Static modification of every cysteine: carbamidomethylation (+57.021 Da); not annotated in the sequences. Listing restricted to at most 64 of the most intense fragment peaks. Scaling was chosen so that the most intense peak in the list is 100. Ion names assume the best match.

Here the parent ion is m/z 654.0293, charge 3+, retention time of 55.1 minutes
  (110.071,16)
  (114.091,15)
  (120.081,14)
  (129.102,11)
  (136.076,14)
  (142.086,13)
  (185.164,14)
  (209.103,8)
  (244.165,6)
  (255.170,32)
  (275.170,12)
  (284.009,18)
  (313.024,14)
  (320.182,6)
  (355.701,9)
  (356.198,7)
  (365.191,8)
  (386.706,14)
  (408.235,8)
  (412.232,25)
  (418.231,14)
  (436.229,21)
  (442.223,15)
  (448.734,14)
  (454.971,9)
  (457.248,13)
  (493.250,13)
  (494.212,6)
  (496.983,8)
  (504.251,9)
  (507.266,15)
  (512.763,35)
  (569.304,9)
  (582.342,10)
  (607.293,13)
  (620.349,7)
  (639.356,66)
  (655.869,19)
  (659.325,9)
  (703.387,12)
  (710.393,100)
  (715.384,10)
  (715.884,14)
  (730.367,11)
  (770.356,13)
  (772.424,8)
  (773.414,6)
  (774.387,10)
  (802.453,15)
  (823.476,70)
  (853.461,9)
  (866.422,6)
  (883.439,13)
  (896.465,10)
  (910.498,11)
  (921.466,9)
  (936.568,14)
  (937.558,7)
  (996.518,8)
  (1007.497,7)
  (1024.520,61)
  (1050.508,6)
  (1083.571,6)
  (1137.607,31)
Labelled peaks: 275.170 = y3 +AGK, 412.232 = y4 +H, 639.356 = y7 +GGL, 320.182 = y7++, 710.393 = y8 +A, 355.701 = y8++, 823.476 = y9 +L, 936.568 = y10 +L, 715.384 = y14++, 853.461 = y16++ +YL, 142.086 = b1 +(+42.01)-V, 255.170 = b2 +L, 418.231 = b3 +Y, 896.465 = b7, 448.734 = b7++, 1024.520 = b8 +Q, 512.763 = b8++, 1137.607 = b9 +L, 569.304 = b9++, 129.102 = y1-H2O, 1007.497 = b8-NH3, 504.251 = b8-NH3++, 114.091 = a1, 996.518 = a8, 209.103 = int(HA), 365.191 = int(LHN), 494.212 = int(HNNQ), 110.071 = immonium H, 136.076 = immonium Y, 715.884 = y14++ iso1
Putative peptide: (+42.01)-VLYLHNNQLLAGGLHAGK, firm
Formula: C89H142N26O24 | Calculated monoisotopic mass: 1959.0690 Da | Precursor mass error: -1.5 ppm | Bond coverage: 11 of 17 | Organism: Homo sapiens | Measured neutral mass: 1959.066 Da

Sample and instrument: Organism: Homo sapiens. The protein sample was treated with trypsin for digestion. Note that fragmentation was by HCD.